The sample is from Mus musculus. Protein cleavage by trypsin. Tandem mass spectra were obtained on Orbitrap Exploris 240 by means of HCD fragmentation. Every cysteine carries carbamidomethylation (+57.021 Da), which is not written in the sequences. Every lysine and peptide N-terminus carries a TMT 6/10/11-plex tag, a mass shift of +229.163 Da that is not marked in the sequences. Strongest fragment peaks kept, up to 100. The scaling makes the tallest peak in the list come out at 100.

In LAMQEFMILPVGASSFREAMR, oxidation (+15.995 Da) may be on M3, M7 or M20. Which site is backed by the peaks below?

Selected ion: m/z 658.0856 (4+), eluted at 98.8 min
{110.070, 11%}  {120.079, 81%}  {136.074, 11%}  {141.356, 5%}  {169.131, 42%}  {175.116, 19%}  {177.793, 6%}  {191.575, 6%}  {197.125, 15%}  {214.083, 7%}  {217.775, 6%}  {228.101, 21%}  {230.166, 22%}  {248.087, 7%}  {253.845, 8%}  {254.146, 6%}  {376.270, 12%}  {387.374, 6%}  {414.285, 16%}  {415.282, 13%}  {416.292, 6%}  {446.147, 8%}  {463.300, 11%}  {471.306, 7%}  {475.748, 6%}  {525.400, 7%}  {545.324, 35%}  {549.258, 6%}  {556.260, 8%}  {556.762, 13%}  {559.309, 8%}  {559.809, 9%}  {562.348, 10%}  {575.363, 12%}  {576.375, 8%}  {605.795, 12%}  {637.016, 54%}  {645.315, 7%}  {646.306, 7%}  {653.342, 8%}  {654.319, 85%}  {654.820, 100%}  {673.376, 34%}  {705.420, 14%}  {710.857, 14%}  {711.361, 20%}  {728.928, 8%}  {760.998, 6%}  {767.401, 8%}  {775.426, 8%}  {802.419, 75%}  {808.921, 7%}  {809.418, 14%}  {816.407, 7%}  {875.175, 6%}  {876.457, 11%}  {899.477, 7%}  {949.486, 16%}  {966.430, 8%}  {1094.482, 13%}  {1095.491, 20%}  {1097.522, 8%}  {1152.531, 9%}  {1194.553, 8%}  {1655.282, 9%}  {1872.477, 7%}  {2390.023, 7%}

Result: site M7, LAMQEFM[Oxidation]ILPVGASSFREAMR. Checked against b3 at 545.324, b4 at 673.376 and b5 at 802.419: M7 fits, no fit for M3. Ion(s) y11(2+) at 605.795, y12(2+) at 654.319 and y13(2+) at 710.857: match for M7, no match for M20.

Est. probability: 0.99
Fragment ions: 654.820 -> y12(2+)+i; 654.319 -> y12(2+); 120.079 -> Imm-F; 802.419 -> b5; 545.324 -> b3; 673.376 -> b4; 230.166 -> intact tag; 711.361 -> y13(2+)+i; 175.116 -> y1; 949.486 -> b6; 414.285 -> b2; 710.857 -> y13(2+); 1094.482 -> y10-NH3; 605.795 -> y11(2+); 556.260 -> y10(2+); 767.401 -> y14(2+); 966.430 -> y8-NH3; 254.146 -> int. PVG